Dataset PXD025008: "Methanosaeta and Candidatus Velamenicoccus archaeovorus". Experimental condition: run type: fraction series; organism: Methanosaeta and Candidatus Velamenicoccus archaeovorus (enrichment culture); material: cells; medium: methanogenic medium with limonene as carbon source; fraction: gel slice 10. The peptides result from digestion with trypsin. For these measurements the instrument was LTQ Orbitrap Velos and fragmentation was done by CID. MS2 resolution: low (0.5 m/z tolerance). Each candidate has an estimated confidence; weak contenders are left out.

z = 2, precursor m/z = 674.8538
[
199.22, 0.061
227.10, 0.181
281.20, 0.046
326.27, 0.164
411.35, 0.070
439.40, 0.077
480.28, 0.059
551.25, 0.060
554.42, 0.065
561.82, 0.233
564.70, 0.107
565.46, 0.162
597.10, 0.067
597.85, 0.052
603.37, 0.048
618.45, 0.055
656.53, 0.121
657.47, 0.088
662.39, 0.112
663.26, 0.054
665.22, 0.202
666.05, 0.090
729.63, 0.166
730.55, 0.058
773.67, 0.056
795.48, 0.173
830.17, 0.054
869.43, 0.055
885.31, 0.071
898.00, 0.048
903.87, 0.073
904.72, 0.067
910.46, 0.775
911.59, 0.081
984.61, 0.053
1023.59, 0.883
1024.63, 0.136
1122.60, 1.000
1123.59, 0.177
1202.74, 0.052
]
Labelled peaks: 480.28: y4 | 551.25: y5 | 795.48: y7 | 910.46: y8 | 1023.59: y9 | 1122.60: y10 | 561.82: y10^2 | 618.45: y11^2 | 227.10: b2 | 326.27: b3 | 439.40: b4 | 554.42: b5 | 869.43: b8 | 984.61: b9 | 1202.74: b11 | 662.39: y6-H2O | 199.22: a2 | 411.35: a4 | 911.59: y8+i | 1024.63: y9+i | 1123.59: y10+i
Leading candidate: ILVIDDEADFAK [secure]
Mods: none
Monoisotopic mass: 1347.6922 Da
Precursor error: +0.6 ppm
Intensity explained: 73%
Cleavages seen: 9 of 11
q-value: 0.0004